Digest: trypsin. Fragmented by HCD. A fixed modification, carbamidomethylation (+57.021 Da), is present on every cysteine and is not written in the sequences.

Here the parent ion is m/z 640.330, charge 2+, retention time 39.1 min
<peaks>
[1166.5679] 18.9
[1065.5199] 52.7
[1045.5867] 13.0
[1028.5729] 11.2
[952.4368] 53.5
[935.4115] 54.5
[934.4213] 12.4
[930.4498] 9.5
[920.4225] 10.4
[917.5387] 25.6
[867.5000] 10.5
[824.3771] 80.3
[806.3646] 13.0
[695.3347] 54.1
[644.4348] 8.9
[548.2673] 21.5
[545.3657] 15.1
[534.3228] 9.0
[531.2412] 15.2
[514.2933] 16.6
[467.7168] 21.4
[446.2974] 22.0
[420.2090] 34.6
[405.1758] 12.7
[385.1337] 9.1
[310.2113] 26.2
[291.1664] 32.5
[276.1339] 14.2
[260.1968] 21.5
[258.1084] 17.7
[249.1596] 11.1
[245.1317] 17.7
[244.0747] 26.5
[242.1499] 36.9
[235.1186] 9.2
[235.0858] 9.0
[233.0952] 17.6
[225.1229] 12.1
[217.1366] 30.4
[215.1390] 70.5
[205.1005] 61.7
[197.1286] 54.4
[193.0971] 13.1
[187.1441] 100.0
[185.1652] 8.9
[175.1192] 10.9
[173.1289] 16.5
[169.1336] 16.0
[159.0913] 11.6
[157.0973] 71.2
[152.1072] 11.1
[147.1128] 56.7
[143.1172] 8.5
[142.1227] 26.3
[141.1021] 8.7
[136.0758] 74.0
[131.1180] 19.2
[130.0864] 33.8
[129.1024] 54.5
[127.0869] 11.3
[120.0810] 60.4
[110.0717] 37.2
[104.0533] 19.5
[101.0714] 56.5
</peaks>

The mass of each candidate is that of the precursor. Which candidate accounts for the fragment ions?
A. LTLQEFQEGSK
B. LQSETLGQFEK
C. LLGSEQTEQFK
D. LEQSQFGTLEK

Candidate A. The b and y ion matches total 10 for A, 3 for B, 2 for C and 2 for D.

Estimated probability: 0.99
Matched peaks: 101.0714: immonium Q, 120.0810: immonium F, 129.1024: y1-H2O+, 130.0864: y1-NH3+, 147.1128: y1+, 187.1441: a2+, 197.1286: b2-H2O+, 215.1390: b2+, 242.1499: LQ internal, 258.1084: QE internal, 276.1339: FQ internal, 291.1664: y3+, 310.2113: b3-H2O+, 405.1758: QEF internal, 420.2090: y4+, 467.7168: y8-H2O++, 531.2412: y5-NH3+, 548.2673: y5+, 695.3347: y6+, 806.3646: y7-H2O+, 824.3771: y7+, 934.4213: y8-H2O+, 935.4115: y8-NH3+, 952.4368: y8+, 1065.5199: y9+, 1166.5679: y10+
Probable second peptide in the scan: TMQGSEVVSVLK/2 at m/z 639.34, with 233.0952: b2+, 260.1968: y2+, 446.2974: y4+, 545.3657: y5+, 644.4348: y6+, 1045.5867: y10+